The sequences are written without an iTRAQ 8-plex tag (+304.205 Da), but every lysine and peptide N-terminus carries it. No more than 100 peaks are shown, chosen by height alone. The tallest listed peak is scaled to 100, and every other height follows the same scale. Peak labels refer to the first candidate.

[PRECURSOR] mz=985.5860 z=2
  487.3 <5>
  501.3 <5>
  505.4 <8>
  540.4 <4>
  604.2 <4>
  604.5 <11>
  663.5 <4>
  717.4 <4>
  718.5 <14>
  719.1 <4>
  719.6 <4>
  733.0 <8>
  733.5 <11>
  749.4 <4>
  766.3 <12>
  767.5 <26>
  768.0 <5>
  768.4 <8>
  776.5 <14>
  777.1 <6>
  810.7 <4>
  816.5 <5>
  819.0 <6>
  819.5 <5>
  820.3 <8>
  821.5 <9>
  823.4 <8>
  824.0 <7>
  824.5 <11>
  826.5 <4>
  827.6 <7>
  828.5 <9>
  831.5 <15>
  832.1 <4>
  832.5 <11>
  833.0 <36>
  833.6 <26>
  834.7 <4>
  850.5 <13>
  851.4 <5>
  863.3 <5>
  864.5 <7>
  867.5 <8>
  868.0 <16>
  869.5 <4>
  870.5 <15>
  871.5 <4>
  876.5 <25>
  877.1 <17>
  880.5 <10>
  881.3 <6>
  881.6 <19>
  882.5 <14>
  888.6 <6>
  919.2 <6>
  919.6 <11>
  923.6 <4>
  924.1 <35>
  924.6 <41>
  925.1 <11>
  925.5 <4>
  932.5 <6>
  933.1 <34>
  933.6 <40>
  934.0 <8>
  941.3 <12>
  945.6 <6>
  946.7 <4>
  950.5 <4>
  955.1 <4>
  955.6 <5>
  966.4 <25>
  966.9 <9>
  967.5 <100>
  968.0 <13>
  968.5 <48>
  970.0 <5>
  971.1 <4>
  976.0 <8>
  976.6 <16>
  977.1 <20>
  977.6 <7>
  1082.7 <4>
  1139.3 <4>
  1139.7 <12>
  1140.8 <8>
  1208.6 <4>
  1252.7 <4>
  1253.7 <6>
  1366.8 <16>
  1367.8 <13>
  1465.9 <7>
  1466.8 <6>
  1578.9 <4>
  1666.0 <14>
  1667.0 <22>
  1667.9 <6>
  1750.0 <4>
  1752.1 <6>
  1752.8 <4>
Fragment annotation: y8 = 1082.7, y9 = 1139.7, y10 = 1252.7, y11 = 1366.8, y12 = 1465.9, y13 = 1578.9, b2 = 505.4, b3 = 604.5, b4 = 718.5, b5 = 831.5, b6 = 888.6, b7 = 945.6, b10 2+ = 776.5, b11 2+ = 833.0, b12 = 1752.1, b12 2+ = 876.5, b13 2+ = 933.6, b2-H2O = 487.3, b6-H2O = 870.5, b13-H2O 2+ = 924.1, precursor-H2O 2+ = 976.6, b7 iso1 = 946.7, y9 iso1 = 1140.8, y11 iso1 = 1367.8, y12 iso1 = 1466.8
ID: SLVNLGGSKSISIS 0.99
Modifications: only the fixed ones
Error: -4.8 ppm
Intensity explained: 29%
Cleavages seen: 11 of 13
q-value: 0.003
Observed mass: 1969.157 Da
Peptide ends: one end was not made by the enzyme

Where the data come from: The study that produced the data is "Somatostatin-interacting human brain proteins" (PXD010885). The material is from Homo sapiens. Proteins were proteolysed with trypsin. Precursors were fragmented using CID; instrument: Orbitrap Fusion ETD. The fragment scans are low resolution (about ±0.5 m/z).